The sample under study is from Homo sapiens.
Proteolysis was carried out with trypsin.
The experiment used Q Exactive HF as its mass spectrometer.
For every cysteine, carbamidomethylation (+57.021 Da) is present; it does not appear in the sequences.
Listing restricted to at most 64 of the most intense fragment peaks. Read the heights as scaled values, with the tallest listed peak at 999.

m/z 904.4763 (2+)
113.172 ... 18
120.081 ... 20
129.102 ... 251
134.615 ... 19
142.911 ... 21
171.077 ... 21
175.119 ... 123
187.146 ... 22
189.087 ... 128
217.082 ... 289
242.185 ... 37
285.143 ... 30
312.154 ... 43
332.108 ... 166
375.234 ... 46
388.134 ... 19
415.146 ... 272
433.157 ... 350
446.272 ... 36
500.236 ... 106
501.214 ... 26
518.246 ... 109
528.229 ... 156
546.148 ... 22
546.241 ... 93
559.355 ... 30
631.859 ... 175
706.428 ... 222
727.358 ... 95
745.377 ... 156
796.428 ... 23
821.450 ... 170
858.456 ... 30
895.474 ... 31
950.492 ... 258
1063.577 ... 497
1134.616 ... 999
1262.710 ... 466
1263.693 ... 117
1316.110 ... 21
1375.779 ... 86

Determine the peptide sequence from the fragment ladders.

The precursor is at m/z 904.4763, its charge is 2+, and its neutral mass is 1806.938 Da.

y ladder as read from the C-terminus, with water plus a proton (19.018) as the base:
y1 175.119: +156.101 = R
y3 375.234: +200.115 = a gap (could be L/I + S, or T + V, in either order)
y4 446.272: +71.038 = A
y5 559.355: +113.083 = L/I
y6 706.428: +147.073 = F
y7 821.450: +115.022 = D
y8 950.492: +129.042 = E
y9 1063.577: +113.085 = L/I
y10 1134.616: +71.039 = A
y11 1262.710: +128.094 = K
From the final y ion to the full peptide (MH+): 545.24 = an unassigned stretch

b-ion ladder, read starting at the N-terminus, from a single proton (1.007):
b2 217.082: +216.075 = a gap (could be D + T, or E + S, in either order)
b3 332.108: +115.026 = D
b4 433.157: +101.049 = T
b5 546.241: +113.084 = L/I
b7 745.377: +199.136 = a gap (could be A + K, in either order)
b8 858.456: +113.079 = L/I

These singly charged ions give only part of the sequence: [216.075 Da]DTLKALEDFLA[200.115 Da]R. Each L may be isoleucine.

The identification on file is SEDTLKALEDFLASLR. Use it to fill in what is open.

Gap 216.075 -> SE (216.075)
Gap 200.115 -> SL (200.116)
The whole peptide comes to 1806.936 Da, against 1806.938 measured.

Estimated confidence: very strong
Identified fragments: {"120.081": "F immonium", "175.119": "y(1)", "189.087": "a(2)", "217.082": "b(2)", "242.185": "internal LK", "332.108": "b(3)", "375.234": "y(3)", "415.146": "b(4)-H2O", "433.157": "b(4)", "446.272": "y(4)", "518.246": "a(5)", "528.229": "b(5)-H2O", "546.241": "b(5)", "559.355": "y(5)", "631.859": "y(11)++", "706.428": "y(6)", "727.358": "b(7)-H2O", "745.377": "b(7)", "821.450": "y(7)", "858.456": "b(8)", "895.474": "p-H2O++", "950.492": "y(8)", "1063.577": "y(9)", "1134.616": "y(10)", "1262.710": "y(11)"}